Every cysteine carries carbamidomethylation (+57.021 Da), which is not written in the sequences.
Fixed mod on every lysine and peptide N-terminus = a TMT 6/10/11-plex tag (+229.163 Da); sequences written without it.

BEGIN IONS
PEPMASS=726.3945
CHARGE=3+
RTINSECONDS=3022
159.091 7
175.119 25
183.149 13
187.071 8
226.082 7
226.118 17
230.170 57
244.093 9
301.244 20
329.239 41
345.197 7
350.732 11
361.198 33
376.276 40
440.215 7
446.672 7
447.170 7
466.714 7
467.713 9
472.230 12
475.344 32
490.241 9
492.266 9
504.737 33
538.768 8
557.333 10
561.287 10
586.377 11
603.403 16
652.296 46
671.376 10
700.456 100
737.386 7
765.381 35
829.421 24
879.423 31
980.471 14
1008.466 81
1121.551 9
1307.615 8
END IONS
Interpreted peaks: y1 +K at 376.276 | y2 +V at 475.344 | y3 +Q at 603.403 | y4 +P at 700.456 | y4^2 at 350.732 | b1 +D at 345.197 | b2 +F at 492.266 | b3 +C at 652.296 | b4 +L at 765.381 | b5 +N at 879.423 | b6 +E at 1008.466 | b7 +I at 1121.551 | b9 +GE at 1307.615 | y3-NH3 at 586.377 | a4 at 737.386 | a6 at 980.471 | internal GE at 187.071 | internal NE-H2O at 226.082 | internal PQ at 226.118 | internal NE at 244.093 | tag ion at 230.170
Best hit: DFCLNEIGEAVPQVK
ID confidence: 99%
Modifications: only the fixed ones | Chemical formula: C91[13C]8H159N21[15N]2O29S | Precursor error: +0.6 ppm | Intensity explained: 66% | Bonds covered: 12 of 14 | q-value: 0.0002 | Protein: G protein-coupled receptor kinase 3 (Grk3, P26819) | Position in protein: 70-84 | Species: Rattus norvegicus

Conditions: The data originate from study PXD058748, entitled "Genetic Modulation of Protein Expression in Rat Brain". The sample derives from Rattus norvegicus. Recorded for this sample: material: whole brain. The digestion used trypsin. The measurements used Orbitrap Fusion as the mass spectrometer and HCD for fragmentation.